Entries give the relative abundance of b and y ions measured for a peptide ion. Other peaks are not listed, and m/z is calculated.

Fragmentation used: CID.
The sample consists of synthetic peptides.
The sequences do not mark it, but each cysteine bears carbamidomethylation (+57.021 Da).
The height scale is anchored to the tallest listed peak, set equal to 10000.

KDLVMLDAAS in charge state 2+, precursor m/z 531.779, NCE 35
pico 177.087 intens. 600 y2
pico 244.129 intens. 200 b2
pico 248.124 intens. 300 y3
pico 357.213 intens. 500 b3
pico 363.151 intens. 1801 y4
pico 408.220 intens. 200 b7++
pico 443.739 intens. 2800 b8++
pico 456.282 intens. 5601 b4
pico 476.235 intens. 2800 y5
pico 479.257 intens. 10000 b9++
pico 587.322 intens. 3101 b5
pico 607.276 intens. 3501 y6
pico 700.406 intens. 5801 b6
pico 706.344 intens. 500 y7
pico 815.433 intens. 1300 b7
pico 886.470 intens. 3701 b8
pico 934.455 intens. 200 y9
pico 957.507 intens. 5298 b9

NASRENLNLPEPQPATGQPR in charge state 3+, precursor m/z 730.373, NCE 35
pico 272.172 intens. 500 y2
pico 315.172 intens. 100 y6++
pico 363.698 intens. 1000 y7++
pico 393.199 intens. 100 b7++
pico 400.230 intens. 100 y3
pico 427.728 intens. 100 y8++
pico 429.220 intens. 100 b4
pico 450.220 intens. 600 b8++
pico 457.252 intens. 900 y4
pico 476.254 intens. 6001 y9++
pico 506.762 intens. 3201 b9++
pico 540.775 intens. 200 y10++
pico 555.289 intens. 200 b10++
pico 558.263 intens. 1300 b5
pico 589.302 intens. 10000 y11++
pico 619.810 intens. 2600 b11++
pico 629.337 intens. 600 y6
pico 645.844 intens. 1899 y12++
pico 668.336 intens. 300 b12++
pico 672.306 intens. 500 b6
pico 702.865 intens. 900 y13++
pico 726.389 intens. 1300 y7
pico 759.407 intens. 200 y14++
pico 780.892 intens. 200 b14++
pico 785.390 intens. 800 b7
pico 816.410 intens. 400 b15++
pico 854.448 intens. 300 y8
pico 866.934 intens. 700 b16++
pico 880.950 intens. 100 y16++
pico 899.433 intens. 2000 b8
pico 951.501 intens. 5200 y9
pico 959.474 intens. 1100 b18++
pico 1002.516 intens. 400 y18++
pico 1012.517 intens. 7300 b9
pico 1080.543 intens. 400 y10
pico 1177.596 intens. 3000 y11
pico 1238.612 intens. 3799 b11
pico 1463.724 intens. 300 b13

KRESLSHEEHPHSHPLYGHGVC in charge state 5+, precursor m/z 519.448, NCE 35
pico 179.048 intens. 2424 y1
pico 278.117 intens. 303 y2
pico 285.203 intens. 152 b2
pico 307.685 intens. 303 b5++
pico 335.138 intens. 454 y3
pico 403.187 intens. 606 y7++
pico 411.871 intens. 757 b10+++
pico 414.246 intens. 152 b3
pico 419.730 intens. 606 b7++
pico 421.861 intens. 303 y11+++
pico 451.713 intens. 10000 y8++
pico 454.212 intens. 9092 y12+++
pico 472.197 intens. 454 y4
pico 484.251 intens. 2727 b8++
pico 489.908 intens. 303 b12+++
pico 499.898 intens. 454 y13+++
pico 501.278 intens. 303 b4
pico 529.219 intens. 303 y5
pico 542.913 intens. 1818 y14+++
pico 548.773 intens. 1515 b9++
pico 563.759 intens. 303 y10++
pico 564.605 intens. 7271 b14+++
pico 585.927 intens. 303 y15+++
pico 614.362 intens. 303 b5
pico 617.302 intens. 8032 b10++
pico 631.613 intens. 454 y16+++
pico 632.288 intens. 909 y11++
pico 634.650 intens. 454 b16+++
pico 660.624 intens. 1061 y17+++
pico 665.829 intens. 152 b11++
pico 680.814 intens. 1061 y12++
pico 689.005 intens. 606 b17+++
pico 692.282 intens. 3333 y6
pico 708.012 intens. 1515 b18+++
pico 734.358 intens. 1061 b12++
pico 753.698 intens. 303 b19+++
pico 770.343 intens. 303 y20+++
pico 772.705 intens. 606 b20+++
pico 777.874 intens. 454 b13++
pico 805.366 intens. 303 y7
pico 838.453 intens. 152 b7
pico 846.404 intens. 303 b14++
pico 902.419 intens. 303 y8

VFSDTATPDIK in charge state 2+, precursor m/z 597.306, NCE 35
pico 247.144 intens. 2340 b2
pico 260.197 intens. 1383 y2
pico 287.166 intens. 106 y5++
pico 334.176 intens. 638 b3
pico 373.208 intens. 319 y7++
pico 375.224 intens. 213 y3
pico 430.722 intens. 1064 y8++
pico 449.203 intens. 958 b4
pico 472.277 intens. 6064 y4
pico 474.238 intens. 745 y9++
pico 547.772 intens. 2446 y10++
pico 550.251 intens. 1702 b5
pico 573.324 intens. 3936 y5
pico 621.288 intens. 1809 b6
pico 644.361 intens. 2554 y6
pico 722.336 intens. 1809 b7
pico 745.409 intens. 1809 y7
pico 819.388 intens. 638 b8
pico 860.436 intens. 1277 y8
pico 934.415 intens. 1277 b9
pico 947.468 intens. 10000 y9
pico 1047.499 intens. 1383 b10
pico 1094.536 intens. 319 y10

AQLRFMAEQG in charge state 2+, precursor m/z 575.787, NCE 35
pico 200.103 intens. 500 b2
pico 204.098 intens. 1000 y2
pico 313.187 intens. 600 b3
pico 333.140 intens. 700 y3
pico 404.178 intens. 1300 y4
pico 409.721 intens. 300 b7++
pico 419.697 intens. 500 y7++
pico 469.288 intens. 1400 b4
pico 474.242 intens. 2800 b8++
pico 476.239 intens. 500 y8++
pico 535.218 intens. 700 y5
pico 538.271 intens. 10000 b9++
pico 540.269 intens. 1000 y9++
pico 616.357 intens. 600 b5
pico 682.286 intens. 700 y6
pico 747.397 intens. 4099 b6
pico 818.434 intens. 3601 b7
pico 838.388 intens. 600 y7
pico 947.477 intens. 4399 b8
pico 951.472 intens. 1100 y8

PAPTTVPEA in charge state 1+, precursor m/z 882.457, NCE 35
pico 316.150 intens. 200 y3
pico 367.198 intens. 800 b4
pico 415.219 intens. 200 y4
pico 468.245 intens. 500 b5
pico 567.314 intens. 10000 b6
pico 664.366 intens. 200 b7
pico 714.367 intens. 1899 y7
pico 793.409 intens. 1000 b8